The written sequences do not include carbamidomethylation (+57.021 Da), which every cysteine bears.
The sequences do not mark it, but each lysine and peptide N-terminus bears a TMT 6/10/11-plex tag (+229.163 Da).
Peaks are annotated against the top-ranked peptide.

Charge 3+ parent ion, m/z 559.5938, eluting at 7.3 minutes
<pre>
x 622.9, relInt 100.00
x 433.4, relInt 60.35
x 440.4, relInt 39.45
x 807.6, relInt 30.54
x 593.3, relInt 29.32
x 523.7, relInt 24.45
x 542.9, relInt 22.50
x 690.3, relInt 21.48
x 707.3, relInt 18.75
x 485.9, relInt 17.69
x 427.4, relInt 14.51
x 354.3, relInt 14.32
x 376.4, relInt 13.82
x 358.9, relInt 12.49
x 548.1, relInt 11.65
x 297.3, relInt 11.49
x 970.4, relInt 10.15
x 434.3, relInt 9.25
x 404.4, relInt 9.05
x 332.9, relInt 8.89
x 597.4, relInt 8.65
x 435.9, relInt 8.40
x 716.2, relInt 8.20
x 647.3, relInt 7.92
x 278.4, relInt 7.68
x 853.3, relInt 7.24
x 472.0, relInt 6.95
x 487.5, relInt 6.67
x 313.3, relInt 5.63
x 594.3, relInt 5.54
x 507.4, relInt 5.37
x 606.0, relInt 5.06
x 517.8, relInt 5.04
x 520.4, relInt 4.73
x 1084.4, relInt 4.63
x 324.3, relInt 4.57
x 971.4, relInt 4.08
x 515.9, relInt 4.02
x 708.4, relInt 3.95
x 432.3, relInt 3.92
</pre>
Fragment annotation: 376.4 y(1), 433.4 y(2), 593.3 y(3), 297.3 y(3)++, 707.3 y(4), 354.3 y(4)++, 435.9 y(5)++, 515.9 y(6)++, 487.5 b(2), 647.3 b(3), 807.6 b(4), 404.4 b(4)++, 970.4 b(5), 485.9 b(5)++, 1084.4 b(6), 542.9 b(6)++, 622.9 b(7)++, 690.3 y(4)-NH3, 853.3 y(5)-NH3, 434.3 y(2) M+1, 594.3 y(3) M+1, 708.4 y(4) M+1, 971.4 b(5) M+1
Possible peptides:
- EQCCYNCGK - 99%
Mods: only the fixed ones; Molecular formula: C62[13C]8H111N17[15N]2O22S3; Theoretical neutral mass: 1675.7522 Da; Intensity explained: 70%; Protein match: CCHC-type zinc finger nucleic acid binding protein (CNBP, P62633); Measured neutral mass: 1675.760 Da

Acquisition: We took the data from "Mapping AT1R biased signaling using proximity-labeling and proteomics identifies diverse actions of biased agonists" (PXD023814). Organism of origin: Homo sapiens. Enzyme: trypsin. Fragmentation used: CID. Fragment tolerance: 0.5 m/z.